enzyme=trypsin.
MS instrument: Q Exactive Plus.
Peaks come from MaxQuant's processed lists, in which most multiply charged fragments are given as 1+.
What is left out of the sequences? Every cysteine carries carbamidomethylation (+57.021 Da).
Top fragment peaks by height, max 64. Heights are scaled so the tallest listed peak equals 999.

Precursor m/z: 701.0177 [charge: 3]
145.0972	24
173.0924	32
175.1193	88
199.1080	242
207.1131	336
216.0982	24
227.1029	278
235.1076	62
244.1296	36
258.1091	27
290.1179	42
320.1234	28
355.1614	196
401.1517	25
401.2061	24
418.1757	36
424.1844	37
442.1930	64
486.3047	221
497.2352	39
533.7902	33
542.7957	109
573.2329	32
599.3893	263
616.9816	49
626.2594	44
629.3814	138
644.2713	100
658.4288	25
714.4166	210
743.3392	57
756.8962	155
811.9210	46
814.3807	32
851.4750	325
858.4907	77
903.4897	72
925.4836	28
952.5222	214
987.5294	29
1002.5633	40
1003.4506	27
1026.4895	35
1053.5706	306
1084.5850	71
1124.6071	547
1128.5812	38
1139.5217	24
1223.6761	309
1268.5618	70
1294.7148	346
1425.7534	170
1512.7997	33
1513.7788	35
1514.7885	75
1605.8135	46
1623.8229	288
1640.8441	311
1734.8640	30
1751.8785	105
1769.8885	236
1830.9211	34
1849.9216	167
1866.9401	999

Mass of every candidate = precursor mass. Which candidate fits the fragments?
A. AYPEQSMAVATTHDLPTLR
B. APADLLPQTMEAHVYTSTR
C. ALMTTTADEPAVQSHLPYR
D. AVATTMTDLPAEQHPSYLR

Best fit: A
Count of matched b and y ions: 17 for A, 2 for B, 1 for C and 1 for D.

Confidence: almost certain
Fragment annotation:
| m/z | ion |
|---|---|
| 175.1193 | y1 |
| 486.3047 | y4 |
| 599.3893 | y5 |
| 714.4166 | y6 |
| 851.4750 | y7 |
| 952.5222 | y8 |
| 1053.5706 | y9 |
| 1124.6071 | y10 |
| 1223.6761 | y11 |
| 1294.7148 | y12 |
| 1425.7534 | y13 |
| 1512.7997 | y14 |
| 756.8962 | y14++ |
| 1640.8441 | y15 |
| 1769.8885 | y16 |
| 1866.9401 | y17 |
| 235.1076 | b2 |
| 1623.8229 | y15-NH3 |
| 811.9210 | y15-H2O++ |
| 1751.8785 | y16-H2O |
| 1849.9216 | y17-NH3 |
| 207.1131 | a2 |
| 145.0972 | internal-AT-CO |
| 173.0924 | internal-AT |
| 199.1080 | internal-PT |
| 216.0982 | internal-QS |
| 227.1029 | internal-PE |
| 258.1091 | internal-EQ |
| 290.1179 | internal-SMA |
| 355.1614 | internal-PEQ |
| 418.1757 | internal-QSMA |
| 442.1930 | internal-PEQS |
| 573.2329 | internal-PEQSM |
| 644.2713 | internal-PEQSMA |